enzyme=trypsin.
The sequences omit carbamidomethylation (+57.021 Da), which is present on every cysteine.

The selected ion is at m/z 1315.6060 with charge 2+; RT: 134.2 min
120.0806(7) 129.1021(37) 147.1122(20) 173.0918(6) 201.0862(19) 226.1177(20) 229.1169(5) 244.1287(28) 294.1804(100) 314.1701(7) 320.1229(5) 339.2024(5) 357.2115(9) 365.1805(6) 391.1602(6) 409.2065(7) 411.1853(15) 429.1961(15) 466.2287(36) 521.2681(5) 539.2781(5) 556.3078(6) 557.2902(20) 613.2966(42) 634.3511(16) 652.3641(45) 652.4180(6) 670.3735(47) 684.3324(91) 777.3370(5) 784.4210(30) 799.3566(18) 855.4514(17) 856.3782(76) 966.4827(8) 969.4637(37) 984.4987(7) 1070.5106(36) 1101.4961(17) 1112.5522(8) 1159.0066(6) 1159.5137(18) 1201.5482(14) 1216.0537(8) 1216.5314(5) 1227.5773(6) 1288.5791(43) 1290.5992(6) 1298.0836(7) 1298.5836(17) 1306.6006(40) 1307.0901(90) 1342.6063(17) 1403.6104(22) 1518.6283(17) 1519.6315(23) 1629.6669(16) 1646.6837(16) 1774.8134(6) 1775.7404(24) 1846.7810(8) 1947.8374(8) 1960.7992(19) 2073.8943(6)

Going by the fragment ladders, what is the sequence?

A neutral mass of 2629.197 Da follows from the precursor at m/z 1315.6060 with charge 2+.

From the C-terminus, the y series, with water plus one proton (19.018) as its origin:
y1 147.1122: +128.0944 = K
y2 294.1804: +147.0682 = F
y3 409.2065: +115.0261 = D
y4 466.2287: +57.0222 = G
y5 613.2966: +147.0679 = F
y6 684.3324: +71.0358 = A
y7 799.3566: +115.0242 = D
y8 856.3782: +57.0216 = G
y9 969.4637: +113.0855 = L/I
y10 1070.5106: +101.0469 = T
y11 1201.5482: +131.0376 = M
y12 1288.5791: +87.0309 = S
y13 1403.6104: +115.0313 = D
y14 1518.6283: +115.0179 = D
y15 1646.6837: +128.0554 = Q
y16 1775.7404: +129.0567 = E
y17 1846.7810: +71.0406 = A
y19 2073.8943: +227.1133 = a gap, perhaps L/I + N, or Q + V
Mass difference, last y ion to MH+: 556.31 = a gap that this step does not resolve

b fragments, read from the N-terminus, starting with one proton (1.007):
b2 201.0862: +200.0789 = a gap, perhaps A + E
b3 314.1701: +113.0839 = L/I
b4 429.1961: +115.0260 = D
b5 557.2902: +128.0941 = K
b6 670.3735: +113.0833 = L/I
b7 784.4210: +114.0475 = N
b8 855.4514: +71.0304 = A
b9 984.4987: +129.0473 = E
b10 1112.5522: +128.0535 = Q
b11 1227.5773: +115.0251 = D
b12 1342.6063: +115.0290 = D
b 1774.8134: +432.2071 = a gap that this step does not resolve

The steps fix (200.0789 Da)LDKLNAEQDDSMTLGDAFGDFK, where a mass stands for residues that they leave open. Read L as L or I.

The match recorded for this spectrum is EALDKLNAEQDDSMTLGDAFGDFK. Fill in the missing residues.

Gap 200.0789 -> EA (200.080)
Whole peptide: calculated 2629.185 Da, measured 2629.197.

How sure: high, 99%
Peak assignments:
294.18  y2
684.33  y6
1307.09  parent-NH3^2
856.38  y8
670.37  b6
652.36  b6-H2O
1288.58  y12
613.30  y5
1306.60  parent-H2O^2
969.46  y9
129.10  y1-H2O
466.23  y4
1070.51  y10
784.42  b7
244.13  int(DK)
1775.74  y16
1519.63  y14 iso1
1403.61  y13
147.11  y1
557.29  b5
1960.80  y18
201.09  b2
799.36  y7
1342.61  b12
1518.63  y14
1101.50  y20^2
855.45  b8
1646.68  y15
1629.67  y15-NH3
429.20  b4
411.19  b4-H2O
1201.55  y11
357.21  int(LDK)
966.48  b9-H2O
1846.78  y17
1112.55  b10
409.21  y3
984.50  b9
314.17  b3
120.08  immonium F
1774.81  b16
1227.58  b11
2073.89  y19
391.16  int(GDAF)
1159.01  y21^2
173.09  a2
320.12  int(FGD)
539.28  b5-H2O
229.12  int(LD)